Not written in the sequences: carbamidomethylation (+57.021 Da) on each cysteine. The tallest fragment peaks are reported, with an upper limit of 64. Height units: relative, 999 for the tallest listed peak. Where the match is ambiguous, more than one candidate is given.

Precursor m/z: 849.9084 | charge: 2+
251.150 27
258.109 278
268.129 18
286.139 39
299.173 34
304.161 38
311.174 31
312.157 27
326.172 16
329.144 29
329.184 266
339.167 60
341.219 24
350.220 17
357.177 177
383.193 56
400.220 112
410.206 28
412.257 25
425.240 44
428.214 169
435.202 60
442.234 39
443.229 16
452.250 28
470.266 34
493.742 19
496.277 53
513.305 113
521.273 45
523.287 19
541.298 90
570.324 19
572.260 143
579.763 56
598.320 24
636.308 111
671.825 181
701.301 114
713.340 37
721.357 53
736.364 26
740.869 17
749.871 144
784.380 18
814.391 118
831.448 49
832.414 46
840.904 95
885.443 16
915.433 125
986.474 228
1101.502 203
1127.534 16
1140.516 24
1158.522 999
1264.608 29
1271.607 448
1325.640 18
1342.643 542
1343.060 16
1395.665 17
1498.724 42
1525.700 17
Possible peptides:
1) AEGVALGDATLEHMER [0.99]
Modifications: none
Calculated mass: 1697.8043 Da
Mass error: -1.2 ppm
Explained intensity: 88%
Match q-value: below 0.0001
Protein match: Nucleoside triphosphate pyrophosphohydrolase (MXAN_4741, Q1D370)
Protein positions: 248-263
Peak annotations:
* 1158.522 = y10
* 1342.643 = y12
* 1271.607 = y11
* 258.109 = b3
* 329.184 = a4
* 986.474 = y8
* 1101.502 = y9
* 671.825 = y12 2+
* 357.177 = b4
* 428.214 = b5
* 749.871 = y14 2+
* 572.260 = y4
* 915.433 = y7
* 814.391 = y6
* 701.301 = y5
* 513.305 = a6
* 400.220 = a5
* 636.308 = y11 2+
* 840.904 = p-H2O 2+
* 541.298 = b6
* 435.202 = y3
* 339.167 = b4-H2O
* 579.763 = y10 2+
* 721.357 = y13 2+
* 1498.724 = y14
* 286.139 = internal EGV
* 304.161 = y2
* 713.340 = b8
* 1264.608 = b13
* 410.206 = b5-H2O
* 341.219 = internal GVAL
* 1140.516 = y10-H2O
* 598.320 = b7
* 570.324 = a7
* 493.742 = y8 2+
* 523.287 = b6-H2O
* 784.380 = b9
* 268.129 = internal EGV-H2O
* 1395.665 = b14
* 740.869 = y14-H2O 2+

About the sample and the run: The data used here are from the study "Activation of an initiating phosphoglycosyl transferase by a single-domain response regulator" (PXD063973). The sample originates from Myxococcus xanthus DK 1622. Recorded for this sample: strain: DK1622 background; material: cells. The digest was prepared with trypsin. Data were collected with HCD fragmentation on Orbitrap Exploris 480.